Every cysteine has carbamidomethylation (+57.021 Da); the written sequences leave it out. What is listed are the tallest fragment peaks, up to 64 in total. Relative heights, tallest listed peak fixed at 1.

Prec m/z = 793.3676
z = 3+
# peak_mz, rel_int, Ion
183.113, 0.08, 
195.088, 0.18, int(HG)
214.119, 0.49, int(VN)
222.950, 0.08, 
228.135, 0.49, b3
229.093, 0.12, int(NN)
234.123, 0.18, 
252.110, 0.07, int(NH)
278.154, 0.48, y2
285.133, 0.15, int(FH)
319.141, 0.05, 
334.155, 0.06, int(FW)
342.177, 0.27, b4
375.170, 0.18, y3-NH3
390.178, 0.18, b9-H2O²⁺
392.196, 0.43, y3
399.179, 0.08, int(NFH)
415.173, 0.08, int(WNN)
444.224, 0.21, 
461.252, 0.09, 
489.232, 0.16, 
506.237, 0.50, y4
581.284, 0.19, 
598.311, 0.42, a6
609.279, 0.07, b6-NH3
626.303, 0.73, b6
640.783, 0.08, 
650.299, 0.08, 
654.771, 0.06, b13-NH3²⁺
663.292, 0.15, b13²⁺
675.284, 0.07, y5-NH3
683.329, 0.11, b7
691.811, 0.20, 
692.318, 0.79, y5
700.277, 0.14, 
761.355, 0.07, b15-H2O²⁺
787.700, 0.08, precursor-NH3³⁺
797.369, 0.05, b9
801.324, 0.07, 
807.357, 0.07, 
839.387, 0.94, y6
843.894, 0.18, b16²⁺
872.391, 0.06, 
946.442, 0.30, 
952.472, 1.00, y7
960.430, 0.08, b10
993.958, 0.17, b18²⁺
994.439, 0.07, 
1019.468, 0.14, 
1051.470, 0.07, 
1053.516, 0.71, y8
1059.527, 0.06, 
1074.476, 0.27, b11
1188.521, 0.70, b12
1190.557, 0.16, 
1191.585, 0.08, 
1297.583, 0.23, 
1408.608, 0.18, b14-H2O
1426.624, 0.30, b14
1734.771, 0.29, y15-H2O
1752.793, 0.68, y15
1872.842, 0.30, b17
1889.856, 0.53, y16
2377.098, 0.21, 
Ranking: {"GAVNFHGGGYNNHTLFWNNMK": 0.99}
Formula: C107H148N32O29S; Calculated monoisotopic mass: 2377.0811 Da; Error: -0.0 ppm; Backbone bonds with an ion: 16 of 20; Protein match: Superoxide dismutase (sodA, A0A060HP82); Protein positions: 80-100; Taxon: Nitrososphaera viennensis; Precursor neutral mass: 2377.081 Da; Order taken from the database: G1-V3, M20-K21

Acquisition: Sampled organism(s): Nitrososphaera viennensis EN76. The study examines how the soil ammonia-oxidizing archaeon Nitrososphaera viennensis responds to copper limitation induced by the chelator TETA. Transcriptomics compared copper-limited and copper-replete cultures. Proteomics covered only two copper-limited cultures harvested on day 13, with no control proteomes. The sample: strain: EN76; material: cells; treatment: copper limitation (TETA chelator); time: 13 days; extract: TRIzol protein extract. Digestion of the proteins employed trypsin. Measured on Q Exactive Plus. Fragment m/z values are singly charged equivalents where a charge could be assigned, and as recorded otherwise.